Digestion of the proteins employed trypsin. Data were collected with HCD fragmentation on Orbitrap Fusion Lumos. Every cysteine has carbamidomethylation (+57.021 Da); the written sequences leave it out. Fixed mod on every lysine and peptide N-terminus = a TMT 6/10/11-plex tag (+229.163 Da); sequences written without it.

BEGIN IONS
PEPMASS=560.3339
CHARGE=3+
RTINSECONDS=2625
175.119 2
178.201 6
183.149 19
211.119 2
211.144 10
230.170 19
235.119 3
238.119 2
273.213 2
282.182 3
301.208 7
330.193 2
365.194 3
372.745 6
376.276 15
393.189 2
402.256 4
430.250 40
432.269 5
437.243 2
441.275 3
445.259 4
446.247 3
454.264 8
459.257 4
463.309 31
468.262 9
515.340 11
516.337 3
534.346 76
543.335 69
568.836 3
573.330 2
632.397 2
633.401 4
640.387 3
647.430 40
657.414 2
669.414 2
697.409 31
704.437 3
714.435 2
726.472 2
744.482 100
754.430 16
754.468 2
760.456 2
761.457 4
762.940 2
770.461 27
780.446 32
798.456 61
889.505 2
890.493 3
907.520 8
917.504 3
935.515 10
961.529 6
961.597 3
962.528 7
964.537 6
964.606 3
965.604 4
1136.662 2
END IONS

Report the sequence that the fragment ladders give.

The 3+ precursor ion, m/z 560.3339, has neutral mass 1677.980 Da.

In the y series, reading runs from the C-terminus and begins at water plus a proton (19.018):
y1 376.276: +357.258 = K(+229.16)
y2 463.309: +87.033 = S
y3 534.346: +71.037 = A
y4 647.430: +113.084 = L/I
y5 744.482: +97.052 = P
y? 1136.662: +392.180 = a stretch that the mass alone does not identify
Delta mass, final y ion to intact peptide (MH+): 542.33 = a stretch that the mass alone does not identify

b ladder, starting at 1.007 for a proton, read from the N-terminus:
b1 301.208: +300.201 = A with the terminal +229.16
b2 430.250: +129.042 = E
b3 543.335: +113.085 = L/I
b4 640.387: +97.052 = P
b5 697.409: +57.022 = G
b6 798.456: +101.047 = T
b7 935.515: +137.059 = H

The match is the peptide AELPGTHPLASK. Its calculated mass is 1677.982 Da. Note that the steps do not separate L from I.

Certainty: 0.99
Fragment matches:
| m/z | ion |
|---|---|
| 183.149 | int. LP-CO |
| 211.144 | int. LP |
| 230.170 | cleaved tag |
| 235.119 | int. HP |
| 273.213 | a1 |
| 282.182 | int. PLA |
| 301.208 | b1 |
| 372.745 | y5^2 |
| 376.276 | y1 |
| 393.189 | int. PGTH |
| 402.256 | a2 |
| 430.250 | b2 |
| 432.269 | y6-H2O^2 |
| 441.275 | y6^2 |
| 459.257 | b7-H2O^2 |
| 463.309 | y2 |
| 468.262 | b7^2 |
| 515.340 | a3 |
| 516.337 | y3-H2O |
| 534.346 | y3 |
| 543.335 | b3 |
| 568.836 | y9^2 |
| 573.330 | b9^2 |
| 640.387 | b4 |
| 647.430 | y4 |
| 669.414 | a5 |
| 697.409 | b5 |
| 726.472 | y5-H2O |
| 744.482 | y5 |
| 770.461 | a6 |
| 780.446 | b6-H2O |
| 798.456 | b6 |
| 907.520 | a7 |
| 917.504 | b7-H2O |
| 935.515 | b7 |
| 1136.662 | y9 |